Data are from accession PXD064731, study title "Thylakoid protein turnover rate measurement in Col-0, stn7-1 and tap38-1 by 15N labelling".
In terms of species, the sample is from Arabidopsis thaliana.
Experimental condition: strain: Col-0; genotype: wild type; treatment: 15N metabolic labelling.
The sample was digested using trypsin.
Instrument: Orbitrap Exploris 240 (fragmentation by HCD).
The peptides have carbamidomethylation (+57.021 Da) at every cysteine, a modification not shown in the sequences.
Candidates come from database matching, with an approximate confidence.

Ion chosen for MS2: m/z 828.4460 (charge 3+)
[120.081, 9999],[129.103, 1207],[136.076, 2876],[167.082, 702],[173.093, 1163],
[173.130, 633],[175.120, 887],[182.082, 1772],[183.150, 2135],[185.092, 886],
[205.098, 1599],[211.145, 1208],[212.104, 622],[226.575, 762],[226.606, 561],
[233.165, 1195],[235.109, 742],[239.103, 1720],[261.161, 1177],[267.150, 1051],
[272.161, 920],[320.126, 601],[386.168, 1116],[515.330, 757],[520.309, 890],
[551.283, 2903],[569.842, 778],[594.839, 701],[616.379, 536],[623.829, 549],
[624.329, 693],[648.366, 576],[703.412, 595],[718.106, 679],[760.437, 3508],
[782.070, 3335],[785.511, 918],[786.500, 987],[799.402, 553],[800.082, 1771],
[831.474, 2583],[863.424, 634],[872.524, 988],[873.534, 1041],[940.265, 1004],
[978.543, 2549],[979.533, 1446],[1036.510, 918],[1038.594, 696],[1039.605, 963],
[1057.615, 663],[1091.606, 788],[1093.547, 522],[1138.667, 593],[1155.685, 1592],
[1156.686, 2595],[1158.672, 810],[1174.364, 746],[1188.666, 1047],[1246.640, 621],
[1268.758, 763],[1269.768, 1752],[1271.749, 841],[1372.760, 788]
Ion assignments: 175.120 y1 +R, 515.330 y5, 616.379 y6 +T, 703.412 y7 +S, 760.437 y8 +G, 831.474 y9 +A, 978.543 y10 +F, 1091.606 y11 +I, 1188.666 y12 +P, 594.839 y12++, 1372.760 y14 +PS, 799.402 b7, 1093.547 b10-H2O, 551.283 int(PPQLD), 120.081 imm. F
Possible sequences:
  FTPPQLDPNTPSPIFAGSTGGLLR (0.90)
Mods: none
Calculated monoisotopic mass: 2482.2856 Da
Matched intensity: 35%
Bond coverage: 11 of 23
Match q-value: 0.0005
Residues the ladder does not order: F1-D7, P8-T10, P11-S12, G20-L23